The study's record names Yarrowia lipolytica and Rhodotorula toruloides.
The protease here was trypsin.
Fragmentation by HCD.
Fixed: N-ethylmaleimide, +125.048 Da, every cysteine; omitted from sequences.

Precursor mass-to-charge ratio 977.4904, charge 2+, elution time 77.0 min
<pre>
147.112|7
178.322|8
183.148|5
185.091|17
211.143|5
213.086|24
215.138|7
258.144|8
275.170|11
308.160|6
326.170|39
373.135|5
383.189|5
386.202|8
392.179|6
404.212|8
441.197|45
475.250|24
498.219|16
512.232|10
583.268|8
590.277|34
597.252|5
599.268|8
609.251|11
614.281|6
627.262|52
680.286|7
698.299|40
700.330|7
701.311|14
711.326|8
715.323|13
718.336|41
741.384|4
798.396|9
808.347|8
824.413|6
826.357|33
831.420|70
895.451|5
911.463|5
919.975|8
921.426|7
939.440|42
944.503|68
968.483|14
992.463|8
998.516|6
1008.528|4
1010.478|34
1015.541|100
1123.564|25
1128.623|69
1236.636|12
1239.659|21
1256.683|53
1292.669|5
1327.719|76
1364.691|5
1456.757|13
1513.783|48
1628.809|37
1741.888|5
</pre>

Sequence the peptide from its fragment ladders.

From precursor m/z 977.4904 and charge 2+, the neutral mass comes to 1952.966 Da.

y series, C-terminal end first, starting from the mass of water plus a proton (19.018):
y1 147.112: +128.094 = K
y2 275.170: +128.058 = Q
y3 404.212: +129.042 = E
y4 475.250: +71.038 = A
y5 590.277: +115.027 = D
y6 718.336: +128.059 = Q
y7 831.420: +113.084 = L/I
y8 944.503: +113.083 = L/I
y9 1015.541: +71.038 = A
y10 1128.623: +113.082 = L/I
y11 1256.683: +128.060 = Q
y12 1327.719: +71.036 = A
y13 1456.757: +129.038 = E
y14 1513.783: +57.026 = G
y15 1628.809: +115.026 = D
y16 1741.888: +113.079 = L/I
Remaining mass between the last y ion and MH+: 212.09 = possibly D + P

b-ion series, N-terminus onward, starting at 1.007 (a proton):
b2 213.086: +212.079 = possibly D + P
b3 326.170: +113.084 = L/I
b4 441.197: +115.027 = D
b5 498.219: +57.022 = G
b6 627.262: +129.043 = E
b7 698.299: +71.037 = A
b8 826.357: +128.058 = Q
b9 939.440: +113.083 = L/I
b10 1010.478: +71.038 = A
b11 1123.564: +113.086 = L/I
b12 1236.636: +113.072 = L/I

These singly charged ions give only part of the sequence: [212.079 Da]LDGEAQLALLQDAEQK. I and L are not distinguished.

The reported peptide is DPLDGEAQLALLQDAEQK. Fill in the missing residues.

212.079 = DP (calculated 212.080)
The whole peptide comes to 1952.969 Da, against 1952.966 measured.

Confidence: confident, 99%
Peak labels:
1015.541  y9
1327.719  y12
831.420  y7
1128.623  y10
944.503  y8
1256.683  y11
627.262  b6
1513.783  y14
441.197  b4
939.440  b9
718.336  y6
698.299  b7
326.170  b3
1628.809  y15
1010.478  b10
590.277  y5
826.357  b8
1123.564  b11
213.086  b2
475.250  y4
1239.659  y11-NH3
185.091  a2
498.219  b5
701.311  y6-NH3
968.483  parent-H2O(2+)
1456.757  y13
1236.636  b12
275.170  y2
609.251  b6-H2O
512.232  internal PLDGE
992.463  b10-H2O
919.975  y17(2+)
258.144  y2-NH3
404.212  y3
386.202  y3-H2O
599.268  a6
808.347  b8-H2O
583.268  internal PLDGEA
921.426  b9-H2O
700.330  y6-H2O
147.112  y1
680.286  b7-H2O
308.160  b3-H2O
998.516  y9-NH3
911.463  y17-NH3(2+)
1741.888  y16
211.143  internal PL
183.148  internal PL-CO
373.135  internal DGEA
383.189  internal PLDG